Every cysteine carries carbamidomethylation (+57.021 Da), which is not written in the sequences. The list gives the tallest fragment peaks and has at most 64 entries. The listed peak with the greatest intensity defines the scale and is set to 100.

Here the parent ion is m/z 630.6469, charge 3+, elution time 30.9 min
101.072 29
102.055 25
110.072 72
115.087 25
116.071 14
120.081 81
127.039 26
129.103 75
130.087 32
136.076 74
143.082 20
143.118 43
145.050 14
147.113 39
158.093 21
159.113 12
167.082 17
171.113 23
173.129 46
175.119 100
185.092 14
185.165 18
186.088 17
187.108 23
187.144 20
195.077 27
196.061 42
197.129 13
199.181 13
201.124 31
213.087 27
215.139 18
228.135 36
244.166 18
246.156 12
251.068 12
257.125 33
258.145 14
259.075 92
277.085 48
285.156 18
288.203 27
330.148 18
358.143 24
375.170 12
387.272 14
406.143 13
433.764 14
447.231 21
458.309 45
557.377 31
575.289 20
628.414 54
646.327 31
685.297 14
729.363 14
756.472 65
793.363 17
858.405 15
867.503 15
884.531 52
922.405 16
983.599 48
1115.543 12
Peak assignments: 175.12 is y1; 257.13 is b3; 646.33 is y6; 101.07 is imm Q; 102.06 is imm E; 115.09 is a2; 447.23 is y4; 158.09 is y1-NH3; 575.29 is y5; 143.08 is b2; 793.36 is y7; 922.41 is y8; 858.41 is y8-CH4SO; 729.36 is y7-CH4SO; 246.16 is y2; 1115.54 is y11-CH4SO
Proposed peptides:
* AANAGGVAVSGLEM[Oxidation]AQNSAR, strong, 90%
Elemental formula: C75H128N26O29S; Monoisotopic mass: 1888.9061 Da; Error: +6.7 ppm; Matched intensity: 21%; Backbone bonds with an ion: 9 of 19; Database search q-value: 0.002; Organism: Hordeum vulgare; Order taken from the database: A4-L12, N17-S18

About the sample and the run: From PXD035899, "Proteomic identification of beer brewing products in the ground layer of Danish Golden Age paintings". Recorded for this sample: material: painting ground layer (canvas). Proteolytic enzyme: trypsin. Acquired on Q Exactive HF with HCD.